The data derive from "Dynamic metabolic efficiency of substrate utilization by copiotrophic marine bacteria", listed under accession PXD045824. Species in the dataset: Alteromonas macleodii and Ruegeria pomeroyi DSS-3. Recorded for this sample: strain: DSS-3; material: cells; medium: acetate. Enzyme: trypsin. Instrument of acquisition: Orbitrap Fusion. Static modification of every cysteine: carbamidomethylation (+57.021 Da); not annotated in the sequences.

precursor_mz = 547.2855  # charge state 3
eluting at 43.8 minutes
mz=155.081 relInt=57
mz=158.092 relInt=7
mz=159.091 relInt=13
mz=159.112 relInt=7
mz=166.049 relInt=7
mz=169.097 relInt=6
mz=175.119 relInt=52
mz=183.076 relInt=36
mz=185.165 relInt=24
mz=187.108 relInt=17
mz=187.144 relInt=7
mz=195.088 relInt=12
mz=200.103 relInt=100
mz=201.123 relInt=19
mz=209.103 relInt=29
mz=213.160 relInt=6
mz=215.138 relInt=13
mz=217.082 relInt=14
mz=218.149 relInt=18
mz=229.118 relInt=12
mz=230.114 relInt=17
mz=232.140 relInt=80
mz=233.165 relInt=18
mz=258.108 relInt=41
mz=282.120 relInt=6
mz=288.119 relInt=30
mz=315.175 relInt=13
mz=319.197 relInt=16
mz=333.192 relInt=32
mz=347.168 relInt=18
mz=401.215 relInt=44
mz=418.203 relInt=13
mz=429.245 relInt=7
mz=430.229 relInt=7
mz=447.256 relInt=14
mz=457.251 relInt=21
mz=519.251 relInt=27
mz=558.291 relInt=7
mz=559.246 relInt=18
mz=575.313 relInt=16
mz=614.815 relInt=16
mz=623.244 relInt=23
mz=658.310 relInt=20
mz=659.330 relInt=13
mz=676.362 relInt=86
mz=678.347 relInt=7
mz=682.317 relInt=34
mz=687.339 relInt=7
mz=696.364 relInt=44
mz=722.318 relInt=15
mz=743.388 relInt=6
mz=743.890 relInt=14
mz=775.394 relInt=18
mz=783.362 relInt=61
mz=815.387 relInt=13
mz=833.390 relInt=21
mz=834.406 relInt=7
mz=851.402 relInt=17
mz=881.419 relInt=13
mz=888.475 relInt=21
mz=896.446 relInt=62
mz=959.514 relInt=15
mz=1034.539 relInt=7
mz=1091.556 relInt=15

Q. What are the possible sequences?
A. {"GPLSGHGGSTITQQTAK": 0.99}

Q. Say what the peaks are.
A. y6 (676.362), b2 (155.081), b10-H2O (833.390), y2-NH3 (201.123), y2 (218.149), b10 (851.402), y5 (575.313), y12++ (614.815), y3 (319.197), y11 (1091.556), y9-H2O (959.514), y4 (447.256), y6-NH3 (659.330), y5-NH3 (558.291), y10 (1034.539), y4-NH3 (430.229), y4-H2O (429.245), y15++ (743.388), internal-SGH (282.120)
Probably mixed in: AQITYTADGR/2 at m/z 548.27, with y1 (175.119), b2 (200.103), y2 (232.140), y3 (347.168), y4 (418.203), y5 (519.251), b6 (678.347), y6 (682.317), y7 (783.362), y8 (896.446)